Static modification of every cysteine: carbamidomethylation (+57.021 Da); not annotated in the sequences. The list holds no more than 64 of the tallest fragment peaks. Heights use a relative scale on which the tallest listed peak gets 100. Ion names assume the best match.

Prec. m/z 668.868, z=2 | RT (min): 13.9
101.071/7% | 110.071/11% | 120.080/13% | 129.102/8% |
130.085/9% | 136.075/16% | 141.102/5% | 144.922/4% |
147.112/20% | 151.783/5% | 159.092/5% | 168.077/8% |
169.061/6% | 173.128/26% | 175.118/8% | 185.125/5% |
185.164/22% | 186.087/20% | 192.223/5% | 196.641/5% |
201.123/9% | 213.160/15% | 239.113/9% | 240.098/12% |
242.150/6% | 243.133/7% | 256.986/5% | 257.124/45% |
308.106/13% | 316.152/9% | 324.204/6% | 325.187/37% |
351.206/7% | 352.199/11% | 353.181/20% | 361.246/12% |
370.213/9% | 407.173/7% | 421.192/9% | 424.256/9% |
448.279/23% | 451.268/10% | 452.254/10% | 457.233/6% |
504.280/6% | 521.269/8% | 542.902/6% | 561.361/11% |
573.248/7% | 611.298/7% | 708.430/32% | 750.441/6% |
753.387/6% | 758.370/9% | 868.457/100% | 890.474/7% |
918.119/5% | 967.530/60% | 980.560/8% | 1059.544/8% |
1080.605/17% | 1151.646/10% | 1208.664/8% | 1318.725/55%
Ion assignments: 147.112 = y1 +K, 361.246 = y3 +TI, 448.279 = y4 +S, 561.361 = y5 +L, 708.430 = y6 +F, 868.457 = y7 +C, 967.530 = y8 +V, 1080.605 = y9 +L, 1151.646 = y10 +A, 1208.664 = y11 +G, 186.087 = b2 +QG, 257.124 = b3 +A, 370.213 = b4 +L, 129.102 = y1-H2O, 130.085 = y1-NH3, 168.077 = b2-H2O, 169.061 = b2-NH3, 239.113 = b3-H2O, 240.098 = b3-NH3, 352.199 = b4-H2O, 353.181 = b4-NH3, 451.268 = b5-H2O, 452.254 = b5-NH3, 611.298 = b6-H2O, 758.370 = b7-H2O, 1059.544 = b10-H2O, 101.071 = a1, 173.128 = internal LS-CO, 185.164 = internal LV-CO, 201.123 = internal LS, 213.160 = internal LV, 242.150 = internal GAL, 308.106 = internal CF, 407.173 = internal VCF, 421.192 = internal CFL, 120.080 = imm. F
Rank 1: QGALVCFLSTIK [99%]
Modifications: only the fixed ones
Elemental formula: C60H101N15O17S
Share of listed intensity explained: 70%
Bonds covered: 10 of 11
Observed mass: 1335.721 Da
Order not shown by the fragments: T10-I11

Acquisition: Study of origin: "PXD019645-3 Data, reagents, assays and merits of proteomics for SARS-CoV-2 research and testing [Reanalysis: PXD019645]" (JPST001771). Experimental condition: material: cells. Protease for the digest: trypsin. Acquisition was done on Orbitrap Fusion Lumos.